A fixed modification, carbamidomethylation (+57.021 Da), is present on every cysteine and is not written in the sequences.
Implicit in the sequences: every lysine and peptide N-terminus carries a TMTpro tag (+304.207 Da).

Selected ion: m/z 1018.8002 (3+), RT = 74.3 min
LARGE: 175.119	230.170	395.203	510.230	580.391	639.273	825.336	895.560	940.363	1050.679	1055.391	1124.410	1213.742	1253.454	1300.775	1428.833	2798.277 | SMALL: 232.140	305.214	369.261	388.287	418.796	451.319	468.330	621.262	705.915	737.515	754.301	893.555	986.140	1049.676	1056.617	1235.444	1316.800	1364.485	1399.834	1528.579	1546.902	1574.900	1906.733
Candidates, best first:
  KVVDYSQFQES(ph)DDADEDYGR 0.99
PTMs: phosphorylation on S11 | Formula: C116[13C]14H195N28[15N]4O50P | Theoretical neutral mass: 3053.3789 Da | Precursor mass error: -0.0 ppm | Share of listed intensity explained: 77% | Taxon: Mus musculus | Neutral mass: 3053.379 Da | Order not fixed by the main ion series: F8-S11
Ion assignments: 175.119: y1+; 232.140: y2+; 305.214: cleaved tag; 369.261: b1++; 395.203: y3+; 418.796: b2++; 468.330: b3++; 510.230: y4+; 621.262: y5-H2O+; 639.273: y5+; 705.915: b7-H2O++; 737.515: b1+; 754.301: y6+; 825.336: y7+; 940.363: y8+; 986.140: prec-H3PO4+++; 1050.679: b4+; 1055.391: y9+; 1124.410: y10-H3PO4+; 1213.742: b5+; 1253.454: y11-H3PO4+; 1300.775: b6+; 1428.833: b7+; 1528.579: y13-H3PO4+; 1906.733: y16-H3PO4+

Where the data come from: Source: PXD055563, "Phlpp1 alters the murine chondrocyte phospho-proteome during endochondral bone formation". This one is from Mus musculus. Sample conditions: material: chondrocytes; extract: phosphopeptide enriched (Fe-NTA); fraction: 09. Proteins were subjected to digestion with trypsin. Data were collected on Orbitrap Fusion Lumos.